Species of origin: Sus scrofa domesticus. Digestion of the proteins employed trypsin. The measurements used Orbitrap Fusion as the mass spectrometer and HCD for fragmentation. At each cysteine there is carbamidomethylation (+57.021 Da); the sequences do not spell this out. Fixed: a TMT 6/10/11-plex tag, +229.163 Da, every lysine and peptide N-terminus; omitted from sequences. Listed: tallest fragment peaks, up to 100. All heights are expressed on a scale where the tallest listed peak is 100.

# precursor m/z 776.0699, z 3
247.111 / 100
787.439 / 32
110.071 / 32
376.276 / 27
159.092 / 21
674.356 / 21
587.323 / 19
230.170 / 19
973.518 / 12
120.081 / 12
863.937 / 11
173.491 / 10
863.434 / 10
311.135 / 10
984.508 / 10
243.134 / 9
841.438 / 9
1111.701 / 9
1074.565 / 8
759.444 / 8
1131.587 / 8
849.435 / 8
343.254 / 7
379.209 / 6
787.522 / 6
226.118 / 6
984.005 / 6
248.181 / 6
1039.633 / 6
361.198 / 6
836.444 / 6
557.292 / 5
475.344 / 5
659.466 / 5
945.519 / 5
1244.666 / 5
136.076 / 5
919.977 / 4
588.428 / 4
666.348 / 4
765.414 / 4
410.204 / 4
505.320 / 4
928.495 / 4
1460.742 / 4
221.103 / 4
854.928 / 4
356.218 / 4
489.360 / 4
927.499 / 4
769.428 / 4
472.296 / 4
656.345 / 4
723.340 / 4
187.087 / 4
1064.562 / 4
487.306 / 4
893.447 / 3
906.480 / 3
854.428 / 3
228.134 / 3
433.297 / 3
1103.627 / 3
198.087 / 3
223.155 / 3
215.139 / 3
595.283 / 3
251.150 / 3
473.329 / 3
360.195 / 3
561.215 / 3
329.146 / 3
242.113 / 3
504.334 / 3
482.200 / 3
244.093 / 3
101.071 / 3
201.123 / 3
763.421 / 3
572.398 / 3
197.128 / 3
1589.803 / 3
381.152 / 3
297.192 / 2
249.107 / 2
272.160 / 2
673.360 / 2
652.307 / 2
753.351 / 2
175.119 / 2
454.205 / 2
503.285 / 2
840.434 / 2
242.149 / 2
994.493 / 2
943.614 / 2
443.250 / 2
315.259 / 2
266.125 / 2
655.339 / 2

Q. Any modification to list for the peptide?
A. No, none to report.

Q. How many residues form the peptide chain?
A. The peptide has 18 residues.

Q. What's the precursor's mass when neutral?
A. 2325.188 Da, the result of (m/z minus 1.00728) times 3.

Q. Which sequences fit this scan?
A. LEDSLWTGLTDQHIQIPM 99%

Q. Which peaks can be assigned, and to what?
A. 101.071 immonium Q | 110.071 immonium H | 159.092 immonium W | 197.128 internal LT-H2O | 201.123 internal SL | 215.139 internal LT | 223.155 internal HI-CO | 230.170 tag ion | 242.149 internal IQ | 244.093 internal DQ | 247.111 y2 | 251.150 internal HI | 266.125 internal QH | 272.160 internal TGL | 315.259 a1 | 343.254 b1 | 360.195 y3 | 379.209 internal QHI | 381.152 internal DQH | 472.296 b2 | 482.200 internal TDQH | 587.323 b3 | 656.345 b4-H2O | 674.356 b4 | 759.444 a5 | 769.428 b5-H2O | 787.439 b5 | 849.435 y7-NH3 | 854.428 b13-H2O^2 | 854.928 b13-NH3^2 | 863.434 b13^2 | 863.937 b13^2 M+1 | 919.977 b14^2 | 945.519 a6 | 973.518 b6 | 984.005 b15^2 | 984.508 b15^2 M+1 | 1074.565 b7 | 1131.587 b8 | 1244.666 b9 | 1460.742 b11

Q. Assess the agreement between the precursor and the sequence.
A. Calculated m/z: 776.0699; error: 0.0 ppm.

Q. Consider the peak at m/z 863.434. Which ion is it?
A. For m/z 863.434, the assignment is b13^2: the first 13 residues (LEDSLWTGLTDQH), charge 2+.